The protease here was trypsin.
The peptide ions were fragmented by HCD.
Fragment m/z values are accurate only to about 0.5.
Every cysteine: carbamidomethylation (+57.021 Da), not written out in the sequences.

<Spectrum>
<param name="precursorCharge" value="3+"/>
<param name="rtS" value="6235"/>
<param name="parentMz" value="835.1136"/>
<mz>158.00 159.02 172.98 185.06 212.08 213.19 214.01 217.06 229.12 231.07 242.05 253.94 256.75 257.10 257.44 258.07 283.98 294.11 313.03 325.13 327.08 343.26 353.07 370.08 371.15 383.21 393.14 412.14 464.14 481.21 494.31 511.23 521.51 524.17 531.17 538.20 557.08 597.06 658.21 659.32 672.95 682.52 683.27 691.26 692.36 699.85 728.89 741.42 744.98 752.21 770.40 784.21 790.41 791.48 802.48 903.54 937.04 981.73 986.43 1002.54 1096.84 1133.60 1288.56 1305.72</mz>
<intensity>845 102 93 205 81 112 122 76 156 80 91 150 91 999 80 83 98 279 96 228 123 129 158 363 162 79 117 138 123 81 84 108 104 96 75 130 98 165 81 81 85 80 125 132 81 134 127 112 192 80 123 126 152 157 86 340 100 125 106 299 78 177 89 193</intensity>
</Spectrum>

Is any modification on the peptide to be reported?
Yes, modified as follows: carbamylation on the N-terminus.

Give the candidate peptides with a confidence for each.
[+43.0058]-NVLQPSSVDSQTAMVLVNAIVFK, probability 90%

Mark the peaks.
ion	m/z
b(2)+	257.10
b(1)+	158.00
b(3)+	370.08
y(8)+	903.54
y(9)+	1002.54
y(2)+	294.11
y(12)+	1305.72
y(10)+	1133.60
a(2)+	229.12
y(7)+	790.41
y(6)+	691.26
y(3)+	393.14
b(4)-NH3+	481.21

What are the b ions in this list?
b1, b2 and b3.

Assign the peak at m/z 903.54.
The identity of the m/z 903.54 peak is y(8)+: the last 8 residues (LVNAIVFK), charge 1+.